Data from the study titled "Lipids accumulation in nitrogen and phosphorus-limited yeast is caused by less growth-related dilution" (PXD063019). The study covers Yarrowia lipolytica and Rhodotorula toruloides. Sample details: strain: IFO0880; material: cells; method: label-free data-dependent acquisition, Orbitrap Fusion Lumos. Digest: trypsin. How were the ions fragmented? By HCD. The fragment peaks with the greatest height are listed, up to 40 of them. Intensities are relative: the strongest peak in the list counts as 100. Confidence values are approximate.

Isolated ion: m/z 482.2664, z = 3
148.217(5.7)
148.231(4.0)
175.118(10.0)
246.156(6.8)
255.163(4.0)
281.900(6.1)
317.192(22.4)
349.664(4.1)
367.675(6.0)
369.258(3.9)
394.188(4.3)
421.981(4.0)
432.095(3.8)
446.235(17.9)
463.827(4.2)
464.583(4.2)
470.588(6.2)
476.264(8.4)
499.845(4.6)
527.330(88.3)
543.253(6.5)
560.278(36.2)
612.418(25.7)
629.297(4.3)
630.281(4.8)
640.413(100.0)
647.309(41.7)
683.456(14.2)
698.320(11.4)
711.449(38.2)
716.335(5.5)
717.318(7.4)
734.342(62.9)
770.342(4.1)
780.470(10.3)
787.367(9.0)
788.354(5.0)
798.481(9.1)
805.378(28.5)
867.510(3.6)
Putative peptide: RLVTGLASSNEAAR (prob. 0.99)
Precursor mass error: -1.4 ppm
Measured neutral mass: 1443.777 Da
Peak labels: 175.12 -> y1, 246.16 -> y2, 255.16 -> b5-H2O++, 317.19 -> y3, 367.68 -> y7++, 369.26 -> b3, 394.19 -> y8-H2O++, 446.24 -> y4, 476.26 -> p-H2O+++, 527.33 -> b5, 543.25 -> y5-NH3, 560.28 -> y5, 612.42 -> a6, 629.30 -> y6-H2O, 630.28 -> y6-NH3, 640.41 -> b6, 647.31 -> y6, 683.46 -> a7, 711.45 -> b7, 716.34 -> y7-H2O, 717.32 -> y7-NH3, 734.34 -> y7, 780.47 -> b8-H2O, 787.37 -> y8-H2O, 788.35 -> y8-NH3, 798.48 -> b8, 805.38 -> y8, 867.51 -> b9-H2O